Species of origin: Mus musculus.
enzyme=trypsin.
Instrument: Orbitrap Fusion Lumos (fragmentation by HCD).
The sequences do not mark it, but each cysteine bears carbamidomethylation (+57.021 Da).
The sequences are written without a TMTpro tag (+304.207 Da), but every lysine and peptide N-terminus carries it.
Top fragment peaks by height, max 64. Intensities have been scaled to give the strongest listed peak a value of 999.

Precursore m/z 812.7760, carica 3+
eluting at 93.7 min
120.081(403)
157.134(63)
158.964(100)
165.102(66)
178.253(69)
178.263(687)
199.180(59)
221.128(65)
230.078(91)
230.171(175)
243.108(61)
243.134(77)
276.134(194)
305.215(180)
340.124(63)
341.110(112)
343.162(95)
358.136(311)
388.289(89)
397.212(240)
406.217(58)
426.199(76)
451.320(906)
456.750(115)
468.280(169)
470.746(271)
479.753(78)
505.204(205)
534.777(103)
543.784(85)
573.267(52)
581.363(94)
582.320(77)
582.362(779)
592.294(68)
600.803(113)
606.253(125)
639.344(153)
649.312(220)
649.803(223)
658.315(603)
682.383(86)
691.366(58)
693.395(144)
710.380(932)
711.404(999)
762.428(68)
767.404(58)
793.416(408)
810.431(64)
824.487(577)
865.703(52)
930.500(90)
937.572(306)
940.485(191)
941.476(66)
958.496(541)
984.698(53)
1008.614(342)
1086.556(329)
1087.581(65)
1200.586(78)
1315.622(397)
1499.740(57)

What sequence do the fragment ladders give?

The precursor has m/z 812.7760 and charge 3+, which gives a neutral mass of 2435.306 Da.

y ladder as read from the C-terminus, with water plus a proton (19.018) as the base:
y1 451.320: +432.302 = K(+304.21)
y2 582.362: +131.042 = M
y3 711.404: +129.042 = E
y4 824.487: +113.083 = L/I
y5 937.572: +113.085 = L/I
y6 1008.614: +71.042 = A
Intact peptide (MH+) less the final y ion: 1427.70 = an unassigned stretch

Reading from the N-terminal end, the b series starts at a proton (1.007):
b1 468.280: +467.273 = Y with the terminal +304.21
b2 582.320: +114.040 = N
b3 639.344: +57.024 = G
b4 710.380: +71.036 = A
b6 958.496: +248.116 = a gap that fits F + T (order open)
b7 1086.556: +128.060 = Q
b9 1315.622: +229.066 = a gap that fits D + N (order open)
b11 1499.740: +184.118 = a gap that fits A + L/I (order open)

Given the precursor mass, the b ion at 1315.622 and the y ion at 1008.614 break bonds that are 113.08 apart: L/I

Reading, N- to C-terminus: YNGA{248.116}Q{229.066}LALLEMK (unresolved stretches are given as masses). Read L as L or I.

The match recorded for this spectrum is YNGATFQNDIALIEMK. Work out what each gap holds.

The gap of 248.116 is TF, calculated 248.116.
The gap of 229.066 is ND, calculated 229.070.
Calculated mass 2435.302 Da; observed 2435.306 Da.

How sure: 0.99
Fragment annotation: 120.08 -> Imm-F, 230.08 -> int. ND, 243.11 -> int. QN, 243.13 -> int. IE, 276.13 -> int. FQ, 305.22 -> whole tag, 343.16 -> int. NDI, 358.14 -> int. QND, 451.32 -> y1, 468.28 -> b1, 505.20 -> int. FQND, 582.32 -> b2, 582.36 -> y2, 639.34 -> b3, 682.38 -> a4, 693.40 -> y3-H2O, 710.38 -> b4, 711.40 -> y3, 793.42 -> b5-H2O, 824.49 -> y4, 930.50 -> a6, 937.57 -> y5, 940.49 -> b6-H2O, 941.48 -> b6-NH3, 958.50 -> b6, 1008.61 -> y6, 1086.56 -> b7, 1315.62 -> b9, 1499.74 -> b11